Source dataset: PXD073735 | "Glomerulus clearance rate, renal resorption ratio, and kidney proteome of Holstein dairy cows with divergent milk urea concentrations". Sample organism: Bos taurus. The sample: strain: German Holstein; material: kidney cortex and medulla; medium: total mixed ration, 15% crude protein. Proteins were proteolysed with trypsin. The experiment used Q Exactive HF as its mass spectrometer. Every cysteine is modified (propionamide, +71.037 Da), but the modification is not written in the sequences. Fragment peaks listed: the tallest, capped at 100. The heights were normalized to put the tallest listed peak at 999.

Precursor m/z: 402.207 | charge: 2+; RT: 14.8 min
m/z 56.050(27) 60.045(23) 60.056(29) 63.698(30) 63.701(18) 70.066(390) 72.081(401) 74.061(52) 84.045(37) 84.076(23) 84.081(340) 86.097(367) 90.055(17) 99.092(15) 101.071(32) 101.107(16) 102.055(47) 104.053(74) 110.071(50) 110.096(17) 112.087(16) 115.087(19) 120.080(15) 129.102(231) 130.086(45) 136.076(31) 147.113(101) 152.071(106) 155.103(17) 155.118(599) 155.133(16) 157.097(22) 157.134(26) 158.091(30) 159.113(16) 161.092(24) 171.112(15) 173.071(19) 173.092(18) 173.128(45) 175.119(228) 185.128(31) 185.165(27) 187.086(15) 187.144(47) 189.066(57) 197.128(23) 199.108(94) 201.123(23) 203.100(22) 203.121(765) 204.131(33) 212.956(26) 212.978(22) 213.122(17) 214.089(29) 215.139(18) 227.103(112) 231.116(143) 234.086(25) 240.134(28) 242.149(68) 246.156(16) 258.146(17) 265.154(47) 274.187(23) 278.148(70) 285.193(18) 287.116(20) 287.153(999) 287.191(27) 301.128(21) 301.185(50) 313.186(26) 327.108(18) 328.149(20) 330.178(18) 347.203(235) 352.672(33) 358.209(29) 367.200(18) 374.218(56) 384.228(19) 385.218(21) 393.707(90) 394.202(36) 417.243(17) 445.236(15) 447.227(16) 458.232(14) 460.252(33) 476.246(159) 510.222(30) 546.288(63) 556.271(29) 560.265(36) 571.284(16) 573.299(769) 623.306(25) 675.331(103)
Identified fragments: {"y1": 175.119, "y2": 246.156, "y3": 347.203, "y4": 476.246, "y5": 573.299, "y5^2": 287.153, "y6^2": 352.672, "b2": 231.116, "y1-NH3": 158.091, "y3-NH3": 330.178, "y4-H2O": 458.232, "y5-NH3": 556.271, "y5-H2O^2": 278.148, "a2": 203.121, "int TA": 173.092, "int PE-CO": 199.108, "int PE": 227.103, "int PET": 328.149, "Imm-P": 70.066, "Imm-V": 72.081, "Imm-T": 74.061, "Imm-E-H2O": 84.045, "Imm-E": 102.055, "Imm-M": 104.053, "Imm-R-NH3": 112.087}
Assignment: VMPETAR, 99%
Matched intensity: 56%; Backbone bonds with an ion: 6 of 6; Termini: one end was not made by the enzyme; Order taken from the database: none